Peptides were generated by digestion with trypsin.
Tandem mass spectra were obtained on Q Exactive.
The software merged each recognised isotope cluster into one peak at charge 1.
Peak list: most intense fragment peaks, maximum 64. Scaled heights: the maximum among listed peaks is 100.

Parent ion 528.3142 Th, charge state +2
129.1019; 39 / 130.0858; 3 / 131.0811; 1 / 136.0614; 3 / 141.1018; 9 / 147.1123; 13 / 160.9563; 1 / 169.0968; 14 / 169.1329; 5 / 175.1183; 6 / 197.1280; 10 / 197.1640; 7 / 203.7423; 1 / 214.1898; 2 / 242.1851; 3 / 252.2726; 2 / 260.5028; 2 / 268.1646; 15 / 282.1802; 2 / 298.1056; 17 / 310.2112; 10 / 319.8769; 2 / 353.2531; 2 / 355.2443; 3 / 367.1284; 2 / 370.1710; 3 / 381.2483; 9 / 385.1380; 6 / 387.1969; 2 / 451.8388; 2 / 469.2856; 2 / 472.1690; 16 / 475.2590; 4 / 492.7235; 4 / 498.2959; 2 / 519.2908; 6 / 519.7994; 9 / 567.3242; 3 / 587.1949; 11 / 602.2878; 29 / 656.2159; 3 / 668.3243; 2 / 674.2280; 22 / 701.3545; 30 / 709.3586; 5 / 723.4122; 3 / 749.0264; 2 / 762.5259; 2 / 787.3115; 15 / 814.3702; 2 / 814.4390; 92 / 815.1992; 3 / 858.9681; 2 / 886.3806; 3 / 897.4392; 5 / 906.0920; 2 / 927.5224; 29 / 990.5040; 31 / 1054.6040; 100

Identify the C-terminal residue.
Arginine (R).

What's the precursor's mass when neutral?
1054.614 Da, where the mass equals 2 times (m/z − 1.00728).

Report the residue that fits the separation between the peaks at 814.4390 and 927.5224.
A difference of 113.0834 is observed; it matches leucine or isoleucine (L/I), residue mass 113.0841.

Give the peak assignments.
175.1183  y1 +R
387.1969  y3 +PD
602.2878  y5 +SQ
701.3545  y6 +V
814.4390  y7 +L
927.5224  y8 +I
242.1851  b2 +KI
370.1710  y3-NH3
214.1898  a2
519.7994  parent-NH3 2+

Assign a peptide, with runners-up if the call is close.
KILVSQPDR
Conf.: 99%

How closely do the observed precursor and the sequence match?
A theoretical m/z of 528.3140 puts the error at +0.3 ppm.

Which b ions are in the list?
b2.

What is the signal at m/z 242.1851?
Ion: b2. m/z: 242.1851. Corresponds to the first 2 residues (KI), charge 1+.